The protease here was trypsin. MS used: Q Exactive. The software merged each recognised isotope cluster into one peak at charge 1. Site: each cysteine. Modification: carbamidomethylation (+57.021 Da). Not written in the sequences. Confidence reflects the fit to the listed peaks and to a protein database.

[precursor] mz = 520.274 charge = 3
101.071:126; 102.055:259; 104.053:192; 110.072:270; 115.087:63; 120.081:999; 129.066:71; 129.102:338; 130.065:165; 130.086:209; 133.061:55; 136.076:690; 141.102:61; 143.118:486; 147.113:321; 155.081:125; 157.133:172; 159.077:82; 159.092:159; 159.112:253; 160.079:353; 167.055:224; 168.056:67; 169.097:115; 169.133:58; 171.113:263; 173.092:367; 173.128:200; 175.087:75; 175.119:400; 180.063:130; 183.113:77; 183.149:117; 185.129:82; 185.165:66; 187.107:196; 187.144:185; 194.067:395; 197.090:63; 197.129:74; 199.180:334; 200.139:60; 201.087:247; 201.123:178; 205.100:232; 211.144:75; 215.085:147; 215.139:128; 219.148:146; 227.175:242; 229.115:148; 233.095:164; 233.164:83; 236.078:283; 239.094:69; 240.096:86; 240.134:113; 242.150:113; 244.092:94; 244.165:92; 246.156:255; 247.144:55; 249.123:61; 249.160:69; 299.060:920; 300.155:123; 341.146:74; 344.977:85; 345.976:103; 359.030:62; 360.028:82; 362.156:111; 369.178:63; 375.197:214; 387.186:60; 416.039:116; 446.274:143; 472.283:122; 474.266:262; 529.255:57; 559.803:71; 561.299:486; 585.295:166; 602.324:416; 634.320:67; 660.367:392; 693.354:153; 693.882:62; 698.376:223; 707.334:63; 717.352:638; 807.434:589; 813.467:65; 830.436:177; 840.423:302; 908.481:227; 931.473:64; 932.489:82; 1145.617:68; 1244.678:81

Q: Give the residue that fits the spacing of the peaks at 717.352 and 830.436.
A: The peaks are 113.084 apart, matching leucine or isoleucine (L/I) with residue mass 113.084.

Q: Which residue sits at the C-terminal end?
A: Arginine [R].

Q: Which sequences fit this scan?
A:
* VSALDAATLDQVEAR | 99%

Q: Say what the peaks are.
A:
101.07: imm. Q
102.06: imm. E
159.11: a2
169.10: b2-H2O
175.12: y1
187.11: b2
240.13: b3-H2O
246.16: y2
375.20: y3
474.27: y4
585.30: y5-NH3
602.32: y5
717.35: y6
830.44: y7

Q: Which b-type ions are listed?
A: b2.

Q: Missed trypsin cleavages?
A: No site was missed.